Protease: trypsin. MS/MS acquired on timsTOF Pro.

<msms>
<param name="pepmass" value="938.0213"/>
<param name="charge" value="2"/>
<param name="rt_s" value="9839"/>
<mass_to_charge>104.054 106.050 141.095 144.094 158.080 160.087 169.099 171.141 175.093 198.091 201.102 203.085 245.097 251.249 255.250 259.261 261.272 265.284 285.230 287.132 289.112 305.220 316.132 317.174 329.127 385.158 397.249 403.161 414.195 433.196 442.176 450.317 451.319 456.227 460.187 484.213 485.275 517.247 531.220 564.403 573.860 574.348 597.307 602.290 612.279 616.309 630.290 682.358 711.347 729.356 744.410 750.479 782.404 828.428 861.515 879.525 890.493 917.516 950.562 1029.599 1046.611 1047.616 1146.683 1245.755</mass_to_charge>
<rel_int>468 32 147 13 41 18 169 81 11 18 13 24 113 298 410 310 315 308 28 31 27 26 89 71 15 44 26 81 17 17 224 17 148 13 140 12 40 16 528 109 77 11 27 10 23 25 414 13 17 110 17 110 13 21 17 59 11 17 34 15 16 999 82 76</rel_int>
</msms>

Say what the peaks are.
y1+ 451.319
y2+ 564.403
y3+ 750.479
y4+ 879.525
y5+ 950.562
y6+ 1047.616
y7+ 1146.683
y8+ 1245.755
b2+ 245.097
b3+ 316.132
b4+ 403.161
b5+ 460.187
b6+ 531.220
b7+ 630.290
b8+ 729.356
b9+ 828.428
y4-H2O+ 861.515
y6-H2O+ 1029.599
b4-H2O+ 385.158
b5-H2O+ 442.176
b7-H2O+ 612.279
b8-H2O+ 711.347
int(MA) 203.085
int(ASGA) 287.132
immonium M 104.054

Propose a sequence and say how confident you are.
[+42.0106]-AMASGAVVVPAEWIK[+304.2071] (confidence 99%)

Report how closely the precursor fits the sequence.
The m/z should be 938.0221 in theory, so the error is -0.9 ppm.

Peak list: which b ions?
b2, b3, b4, b5, b6, b7, b8 and b9.